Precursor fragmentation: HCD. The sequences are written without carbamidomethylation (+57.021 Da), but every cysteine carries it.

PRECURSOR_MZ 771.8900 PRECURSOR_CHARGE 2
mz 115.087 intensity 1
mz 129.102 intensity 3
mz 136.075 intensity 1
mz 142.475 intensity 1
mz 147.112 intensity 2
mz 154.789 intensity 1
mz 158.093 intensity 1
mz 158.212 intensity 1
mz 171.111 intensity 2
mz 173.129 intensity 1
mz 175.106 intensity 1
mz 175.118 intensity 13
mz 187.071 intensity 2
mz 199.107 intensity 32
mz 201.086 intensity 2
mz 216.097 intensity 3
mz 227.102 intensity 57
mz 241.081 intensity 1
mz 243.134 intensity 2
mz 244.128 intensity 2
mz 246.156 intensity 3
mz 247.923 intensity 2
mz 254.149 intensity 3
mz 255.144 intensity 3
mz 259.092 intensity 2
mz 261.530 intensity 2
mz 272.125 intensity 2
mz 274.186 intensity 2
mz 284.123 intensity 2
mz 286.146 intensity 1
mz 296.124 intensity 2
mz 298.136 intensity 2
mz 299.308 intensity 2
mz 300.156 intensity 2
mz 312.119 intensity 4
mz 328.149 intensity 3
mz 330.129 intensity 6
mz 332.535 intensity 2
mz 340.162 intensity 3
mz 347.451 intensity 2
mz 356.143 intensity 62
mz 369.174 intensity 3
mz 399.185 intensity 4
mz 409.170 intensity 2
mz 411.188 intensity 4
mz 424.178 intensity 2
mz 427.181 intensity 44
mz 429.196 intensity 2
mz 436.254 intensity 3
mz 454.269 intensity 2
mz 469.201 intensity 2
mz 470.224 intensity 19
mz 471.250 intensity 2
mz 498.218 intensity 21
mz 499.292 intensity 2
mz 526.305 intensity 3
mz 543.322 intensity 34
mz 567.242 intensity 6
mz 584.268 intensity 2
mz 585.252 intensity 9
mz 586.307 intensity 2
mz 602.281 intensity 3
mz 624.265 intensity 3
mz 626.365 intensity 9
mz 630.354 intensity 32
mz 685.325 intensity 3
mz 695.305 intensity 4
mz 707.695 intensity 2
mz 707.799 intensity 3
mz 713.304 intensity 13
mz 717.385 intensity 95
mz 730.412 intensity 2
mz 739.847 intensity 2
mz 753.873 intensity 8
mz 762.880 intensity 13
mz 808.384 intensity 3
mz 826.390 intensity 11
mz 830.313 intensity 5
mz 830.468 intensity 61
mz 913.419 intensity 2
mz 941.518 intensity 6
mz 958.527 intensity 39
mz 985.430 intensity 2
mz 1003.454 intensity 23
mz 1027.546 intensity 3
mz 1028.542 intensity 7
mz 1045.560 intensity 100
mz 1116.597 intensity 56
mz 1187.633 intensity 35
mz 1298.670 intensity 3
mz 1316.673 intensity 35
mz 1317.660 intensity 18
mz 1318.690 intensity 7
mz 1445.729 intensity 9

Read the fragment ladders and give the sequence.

Precursor: m/z 771.8900; charge: 2+; neutral mass: 1541.765 Da.

y fragments, read from the C-terminus, starting with one water and one proton (19.018):
y1 175.118: +156.100 = R
y2 246.156: +71.038 = A
y? 543.322: +297.166 = an unread stretch
y? 630.354: +87.032 = S
y? 717.385: +87.031 = S
y? 830.468: +113.083 = L/I
y? 958.527: +128.059 = Q
y? 1045.560: +87.033 = S
y? 1116.597: +71.037 = A
y? 1187.633: +71.036 = A
y? 1316.673: +129.040 = E
y? 1445.729: +129.056 = E
End of the y ladder to MH+: 97.04 = P

We read the b series from the N-terminus, starting from a proton (1.007):
b2 227.102: +226.095 = a mass that would fit E + P
b3 356.143: +129.041 = E
b4 427.181: +71.038 = A
b5 498.218: +71.037 = A
b6 585.252: +87.034 = S
b7 713.304: +128.052 = Q
b8 826.390: +113.086 = L/I
b9 913.419: +87.029 = S

Together the steps give PEEAASQLSS<297.166>AR, with each open stretch written as its mass. Leu and Ile weigh the same, so both are written L.

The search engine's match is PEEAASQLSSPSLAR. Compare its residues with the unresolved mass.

Gap 297.166 -> PSL (297.169)
The peptide's calculated mass is 1541.769 Da.

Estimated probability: 0.99
Ion assignments: [(175.118, "y1"), (246.156, "y2"), (543.322, "y5"), (630.354, "y6"), (717.385, "y7"), (830.468, "y8"), (958.527, "y9"), (1045.560, "y10"), (1116.597, "y11"), (1187.633, "y12"), (1316.673, "y13"), (1445.729, "y14"), (227.102, "b2"), (356.143, "b3"), (427.181, "b4"), (498.218, "b5"), (585.252, "b6"), (713.304, "b7"), (826.390, "b8"), (913.419, "b9"), (158.093, "y1-NH3"), (471.250, "y9-NH3 2+"), (1027.546, "y10-H2O"), (1028.542, "y10-NH3"), (1298.670, "y13-H2O"), (409.170, "b4-H2O"), (567.242, "b6-H2O"), (808.384, "b8-H2O"), (199.107, "a2"), (328.149, "a3"), (399.185, "a4"), (470.224, "a5"), (762.880, "prec-H2O 2+"), (201.086, "internal EA"), (216.097, "internal SQ"), (241.081, "internal EE-H2O"), (259.092, "internal EE"), (272.125, "internal EAA"), (312.119, "internal EEA-H2O"), (330.129, "internal EEA")]